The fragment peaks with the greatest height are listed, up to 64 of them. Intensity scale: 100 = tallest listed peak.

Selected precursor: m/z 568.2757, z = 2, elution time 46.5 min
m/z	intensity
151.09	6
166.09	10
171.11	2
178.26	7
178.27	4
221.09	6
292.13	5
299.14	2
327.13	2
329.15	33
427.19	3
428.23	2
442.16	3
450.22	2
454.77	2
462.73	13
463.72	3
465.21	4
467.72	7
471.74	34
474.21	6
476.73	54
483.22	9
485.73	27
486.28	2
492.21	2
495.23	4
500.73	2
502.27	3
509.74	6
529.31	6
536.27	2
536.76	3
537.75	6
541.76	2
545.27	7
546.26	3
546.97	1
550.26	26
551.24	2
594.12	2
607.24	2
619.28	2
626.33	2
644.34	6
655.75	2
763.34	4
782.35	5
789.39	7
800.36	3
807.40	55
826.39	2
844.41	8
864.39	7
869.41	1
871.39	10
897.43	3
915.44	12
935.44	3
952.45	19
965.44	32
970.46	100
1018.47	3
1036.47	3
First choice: VATTRDYYF (very high)
Precursor mass error: +2.0 ppm | Intensity explained: 65% | Bond coverage: 8 of 8 | Species: Homo sapiens | Neutral mass: 1134.537 Da | Order not fixed by the main ion series: none
Explained peaks: 970.46 (b8), 807.40 (b7), 476.73 (b8-H2O^2), 329.15 (y2), 965.44 (y7), 485.73 (b8^2), 952.45 (b8-H2O), 166.09 (y1), 483.22 (y7^2), 864.39 (y6), 789.39 (b7-H2O), 474.21 (y7-H2O^2), 509.74 (y8-H2O^2), 529.31 (b5), 644.34 (b6), 763.34 (y5), 442.16 (int DYY), 1018.47 (y8-H2O), 1036.47 (y8), 492.21 (y3), 626.33 (b6-H2O), 327.13 (int YY), 171.11 (b2), 607.24 (y4), 299.14 (int YY-CO)

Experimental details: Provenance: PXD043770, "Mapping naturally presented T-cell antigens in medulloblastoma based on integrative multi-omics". The material is from Homo sapiens. Sample details: material: brain tumor tissue; clinical group: medulloblastoma; extract: HLA class I immunoprecipitation (W6/32). Protease: none. How were the spectra acquired? On Orbitrap Fusion Lumos, using CID.